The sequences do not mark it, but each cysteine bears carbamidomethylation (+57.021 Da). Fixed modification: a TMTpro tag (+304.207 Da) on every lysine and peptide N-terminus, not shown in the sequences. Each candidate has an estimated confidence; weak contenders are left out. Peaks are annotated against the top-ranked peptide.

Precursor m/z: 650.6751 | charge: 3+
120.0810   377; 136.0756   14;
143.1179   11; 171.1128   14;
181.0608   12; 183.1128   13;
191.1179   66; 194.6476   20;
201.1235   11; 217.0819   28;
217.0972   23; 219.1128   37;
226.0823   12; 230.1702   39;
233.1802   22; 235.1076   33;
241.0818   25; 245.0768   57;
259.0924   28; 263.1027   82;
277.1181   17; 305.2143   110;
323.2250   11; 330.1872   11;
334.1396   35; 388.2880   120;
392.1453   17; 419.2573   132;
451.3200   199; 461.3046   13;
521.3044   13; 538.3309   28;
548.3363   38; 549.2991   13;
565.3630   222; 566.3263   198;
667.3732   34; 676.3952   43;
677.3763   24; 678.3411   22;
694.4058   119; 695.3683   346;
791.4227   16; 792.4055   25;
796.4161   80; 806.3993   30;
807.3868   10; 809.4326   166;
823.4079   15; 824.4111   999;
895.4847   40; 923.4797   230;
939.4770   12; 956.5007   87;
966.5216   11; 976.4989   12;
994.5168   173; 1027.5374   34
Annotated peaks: 120.0810 imm. F, 143.1179 int VA-CO, 171.1128 int VA, 191.1179 int AF-CO, 217.0819 int DE-CO, 219.1128 int AF, 235.1076 int FD-CO, 241.0818 int EE-H2O, 245.0768 int DE, 259.0924 int EE, 263.1027 int FD, 277.1181 int FE, 305.2143 intact tag, 334.1396 int AFD, 392.1453 int FDE, 419.2573 b1, 451.3200 y1, 538.3309 a2, 548.3363 y2-NH3, 549.2991 b2-NH3, 565.3630 y2, 566.3263 b2, 667.3732 a3, 676.3952 y3-H2O, 677.3763 y3-NH3, 678.3411 b3-NH3, 694.4058 y3, 695.3683 b3, 791.4227 y4-H2O, 792.4055 y4-NH3, 796.4161 a4, 806.3993 b4-H2O, 807.3868 b4-NH3, 809.4326 y4, 824.4111 b4, 895.4847 a5, 923.4797 b5, 939.4770 y5-NH3, 956.5007 y5, 966.5216 a6, 976.4989 b6-H2O, 994.5168 b6, 1027.5374 y6
Putative IDs:
* NFEEVAFDENK: 99%
Calculated mass: 1949.0028 Da
Precursor mass error: +0.4 ppm
Matched intensity: 92%
Organism: Python bivittatus
Neutral mass: 1949.003 Da
Stretches of unproven order: none

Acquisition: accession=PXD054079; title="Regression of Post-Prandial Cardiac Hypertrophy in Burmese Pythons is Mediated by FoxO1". Sample source (organism): Python bivittatus. Sample details: material: heart ventricle tissue; mixed: pooled feeding timepoints (TMT multiplex). Digestion of the proteins employed trypsin. MS instrument: Q Exactive HF-X. These are deconvoluted peaks, so an ion of higher charge, the precursor included, can appear at its 1+ m/z.